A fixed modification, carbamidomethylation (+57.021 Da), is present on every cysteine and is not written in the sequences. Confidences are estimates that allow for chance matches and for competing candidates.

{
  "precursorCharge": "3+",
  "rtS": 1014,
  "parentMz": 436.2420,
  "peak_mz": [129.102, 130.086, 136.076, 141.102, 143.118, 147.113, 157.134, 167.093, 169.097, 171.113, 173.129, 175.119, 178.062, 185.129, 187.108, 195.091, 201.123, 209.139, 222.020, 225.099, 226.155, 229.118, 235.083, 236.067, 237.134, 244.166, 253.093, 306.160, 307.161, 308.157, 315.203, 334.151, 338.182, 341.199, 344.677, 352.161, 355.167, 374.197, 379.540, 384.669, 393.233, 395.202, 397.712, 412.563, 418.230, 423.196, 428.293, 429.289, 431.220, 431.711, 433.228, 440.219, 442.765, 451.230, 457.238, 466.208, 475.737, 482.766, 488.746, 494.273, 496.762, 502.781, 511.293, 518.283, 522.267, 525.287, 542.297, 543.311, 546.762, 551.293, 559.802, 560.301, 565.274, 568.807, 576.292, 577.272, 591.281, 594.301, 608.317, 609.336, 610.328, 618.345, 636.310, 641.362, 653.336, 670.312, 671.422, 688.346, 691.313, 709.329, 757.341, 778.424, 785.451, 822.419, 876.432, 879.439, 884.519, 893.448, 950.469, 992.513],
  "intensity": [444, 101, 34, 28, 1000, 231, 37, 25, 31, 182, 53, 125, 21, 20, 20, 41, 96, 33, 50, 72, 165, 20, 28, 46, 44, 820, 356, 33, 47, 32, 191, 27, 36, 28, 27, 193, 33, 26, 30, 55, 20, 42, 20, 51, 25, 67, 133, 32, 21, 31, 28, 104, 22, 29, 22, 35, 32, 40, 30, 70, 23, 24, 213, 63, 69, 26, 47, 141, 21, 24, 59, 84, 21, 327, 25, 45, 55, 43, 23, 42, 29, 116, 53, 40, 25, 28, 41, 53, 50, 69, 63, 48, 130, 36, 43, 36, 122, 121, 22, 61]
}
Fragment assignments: 129.10 = y1-H2O, 130.09 = y1-NH3, 141.10 = internal AP-CO, 143.12 = a2, 147.11 = y1, 157.13 = internal IA-CO, 169.10 = internal AP, 171.11 = b2, 185.13 = internal IA, 201.12 = internal DI-CO, 209.14 = internal HV-CO, 225.10 = internal DH-CO, 226.16 = y2-H2O, 229.12 = internal DI, 237.13 = internal HV, 244.17 = y2, 253.09 = internal DH, 315.20 = y3, 341.20 = y9 3+, 352.16 = internal VDH, 374.20 = b7-NH3 2+, 379.54 = y10 3+, 393.23 = y7 2+, 395.20 = a4, 412.56 = y11 3+, 423.20 = b4, 431.71 = b8-NH3 2+, 440.22 = b8 2+, 442.77 = y8 2+, 451.23 = internal VDHV, 457.24 = internal VNKD, 466.21 = internal DHVN, 494.27 = a5, 496.76 = b9 2+, 502.78 = y9-NH3 2+, 511.29 = y9 2+, 522.27 = b5, 543.31 = y5, 559.80 = y10-H2O 2+, 568.81 = y10 2+, 608.32 = a6, 609.34 = y11-H2O 2+, 618.35 = y11 2+, 636.31 = b6, 785.45 = y7, 879.44 = b8, 884.52 = y8, 992.51 = b9
Rank 1: AVDHVNKDIAPK
Certainty: high
Mods: none; Calculated mass: 1305.7041 Da; Observed mass: 1305.704 Da; Order not shown by the fragments: none

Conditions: The material is from Dicentrarchus labrax. The sample: material: blood serum. Proteins were cut into peptides with trypsin. The mass spectrometer used for acquisition was Orbitrap Exploris 480.